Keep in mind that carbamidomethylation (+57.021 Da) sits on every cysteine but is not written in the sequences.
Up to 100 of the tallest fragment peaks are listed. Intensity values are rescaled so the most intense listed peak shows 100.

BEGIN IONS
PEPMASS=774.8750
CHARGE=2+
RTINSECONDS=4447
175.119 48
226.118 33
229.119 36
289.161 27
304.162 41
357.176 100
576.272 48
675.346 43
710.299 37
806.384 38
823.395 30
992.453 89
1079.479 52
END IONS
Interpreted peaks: [(175.12, "y1"), (289.16, "y2"), (576.27, "y5"), (675.35, "y6"), (806.38, "y7"), (992.45, "y8"), (1079.48, "y9"), (229.12, "b2"), (357.18, "b3")]
Plausible peptides:
1) VEQLSWMVSAENR | very strong, 99%
Theoretical neutral mass: 1547.7402 Da | Precursor mass error: -3.1 ppm | Intensity explained: 77% | Cleavages seen: 9 of 12 | Observed mass: 1547.735 Da

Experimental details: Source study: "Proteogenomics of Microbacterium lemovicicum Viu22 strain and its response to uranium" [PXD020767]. Biological source: Microbacterium sp. LEw-1055. Recorded for this sample: strain: Viu22. Enzymatic digestion was performed using trypsin. Recorded on Q Exactive HF.